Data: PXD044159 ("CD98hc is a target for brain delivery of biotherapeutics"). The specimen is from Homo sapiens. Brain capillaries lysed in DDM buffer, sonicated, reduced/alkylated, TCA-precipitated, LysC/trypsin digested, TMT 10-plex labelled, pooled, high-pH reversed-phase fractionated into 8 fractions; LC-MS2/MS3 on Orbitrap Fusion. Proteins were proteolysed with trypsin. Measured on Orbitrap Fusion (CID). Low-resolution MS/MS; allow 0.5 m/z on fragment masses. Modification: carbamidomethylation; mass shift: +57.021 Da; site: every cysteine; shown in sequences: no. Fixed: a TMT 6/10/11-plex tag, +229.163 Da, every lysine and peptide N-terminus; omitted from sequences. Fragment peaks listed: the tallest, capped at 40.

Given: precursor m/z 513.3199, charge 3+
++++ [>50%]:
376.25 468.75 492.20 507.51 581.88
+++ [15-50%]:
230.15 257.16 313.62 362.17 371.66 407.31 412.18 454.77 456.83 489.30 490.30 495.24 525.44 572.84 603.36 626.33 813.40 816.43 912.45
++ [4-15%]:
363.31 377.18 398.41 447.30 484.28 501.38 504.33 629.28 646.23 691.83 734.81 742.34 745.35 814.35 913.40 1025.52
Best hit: EVNGIAVLHK, probability 0.99
Modified residues: only the fixed ones
Molecular formula: C64[13C]8H122N16[15N]2O18
Calculated monoisotopic mass: 1536.9394 Da
Error: -1.0 ppm
Backbone bonds with an ion: 7 of 9
Source protein: MAGUK p55 subfamily member 3 (MPP3, Q13368)
Measured neutral mass: 1536.938 Da
Order taken from the database: E1-N3
Ion assignments: 376.25 is y1 | 257.16 is y2^2 | 626.33 is y3 | 313.62 is y3^2 | 484.28 is y7^2 | 629.28 is b4 | 742.34 is b5 | 371.66 is b5^2 | 813.40 is b6 | 407.31 is b6^2 | 912.45 is b7 | 456.83 is b7^2 | 1025.52 is b8 | 581.88 is b9^2 | 495.24 is y2-H2O | 504.33 is b8-H2O^2 | 572.84 is b9-H2O^2 | 398.41 is b6-H2O^2 or y5^2 | 507.51 is prec-H2O^3 | 377.18 is y1 iso1 | 814.35 is b6 iso1 | 913.40 is b7 iso1